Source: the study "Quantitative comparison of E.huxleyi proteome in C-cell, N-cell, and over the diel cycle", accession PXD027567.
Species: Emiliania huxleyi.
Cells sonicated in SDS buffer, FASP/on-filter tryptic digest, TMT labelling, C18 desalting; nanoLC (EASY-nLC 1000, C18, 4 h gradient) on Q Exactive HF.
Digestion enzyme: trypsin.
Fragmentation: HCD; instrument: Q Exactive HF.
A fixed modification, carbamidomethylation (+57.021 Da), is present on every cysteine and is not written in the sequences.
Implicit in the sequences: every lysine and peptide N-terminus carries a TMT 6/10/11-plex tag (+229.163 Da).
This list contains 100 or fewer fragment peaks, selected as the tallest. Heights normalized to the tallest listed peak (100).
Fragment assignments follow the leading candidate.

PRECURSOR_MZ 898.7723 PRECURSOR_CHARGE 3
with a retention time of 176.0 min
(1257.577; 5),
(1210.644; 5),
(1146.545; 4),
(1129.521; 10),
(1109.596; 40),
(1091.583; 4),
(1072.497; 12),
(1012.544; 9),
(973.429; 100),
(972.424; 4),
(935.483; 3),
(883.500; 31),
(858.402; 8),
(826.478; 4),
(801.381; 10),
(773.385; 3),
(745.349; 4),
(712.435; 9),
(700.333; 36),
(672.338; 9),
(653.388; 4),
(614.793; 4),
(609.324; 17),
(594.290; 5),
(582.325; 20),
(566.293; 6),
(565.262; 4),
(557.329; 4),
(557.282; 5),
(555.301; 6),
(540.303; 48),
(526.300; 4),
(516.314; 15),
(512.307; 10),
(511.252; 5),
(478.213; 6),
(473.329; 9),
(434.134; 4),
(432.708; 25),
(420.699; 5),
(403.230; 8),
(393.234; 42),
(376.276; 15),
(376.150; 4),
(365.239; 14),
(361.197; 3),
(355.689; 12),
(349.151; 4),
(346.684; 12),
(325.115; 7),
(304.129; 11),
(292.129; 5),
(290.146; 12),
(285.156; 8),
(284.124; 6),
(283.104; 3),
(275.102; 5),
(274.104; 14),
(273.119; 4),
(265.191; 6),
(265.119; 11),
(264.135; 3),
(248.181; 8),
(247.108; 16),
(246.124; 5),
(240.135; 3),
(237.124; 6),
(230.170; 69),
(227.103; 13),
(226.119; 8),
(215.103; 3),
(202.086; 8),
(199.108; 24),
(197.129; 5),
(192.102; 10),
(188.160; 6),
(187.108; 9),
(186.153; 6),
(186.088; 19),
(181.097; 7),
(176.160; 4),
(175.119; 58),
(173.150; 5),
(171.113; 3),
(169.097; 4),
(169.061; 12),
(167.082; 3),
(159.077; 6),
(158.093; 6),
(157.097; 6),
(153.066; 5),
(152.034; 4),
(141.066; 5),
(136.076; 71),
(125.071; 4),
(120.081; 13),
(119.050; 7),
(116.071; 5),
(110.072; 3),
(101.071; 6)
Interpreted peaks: 101.071 is imm Q, 120.081 is imm F, 136.076 is imm Y, 141.066 is int TG-H2O, 157.097 is int VG, 158.093 is y1-NH3, 159.077 is int TG, 171.113 is int TP-CO, 175.119 is y1, 181.097 is int TP-H2O, 186.088 is int GQ, 187.108 is int DV-CO, 199.108 is int TP, 215.103 is int DV, 227.103 is int PE, 230.170 is intact tag, 237.124 is int YT-CO, 247.108 is int YT-H2O, 264.135 is int QY-CO, 265.119 is int YT, 273.119 is y2-NH3, 274.104 is int TGD, 284.124 is int PEG, 285.156 is int VGQ, 290.146 is y2, 292.129 is int QY, 349.151 is int GQY, 365.239 is a1, 393.234 is b1, 403.230 is y3, 434.134 is int CTGD, 511.252 is int PEGNL, 512.307 is a2, 516.314 is y4, 540.303 is b2, 672.338 is a3, 700.333 is b3, 712.435 is y6-CH4SO, 773.385 is a4, 801.381 is b4, 826.478 is y7-CH4SO, 858.402 is b5, 883.500 is y8-CH4SO, 973.429 is b6, 1012.544 is y9-CH4SO, 1072.497 is b7, 1109.596 is y10-CH4SO, 1129.521 is b8, 1210.644 is y11-CH4SO, 1257.577 is b9
Proposed sequence: YFCTGDVGQYTPEGNLM(ox)IIDR (90%)
Mods: oxidation on M17
Formula: C115[13C]4H181N28[15N]O38S2
Error: +10.5 ppm
Intensity explained: 72%
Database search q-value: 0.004
Observed mass: 2693.295 Da
Residues the ladder does not order: Y10-M17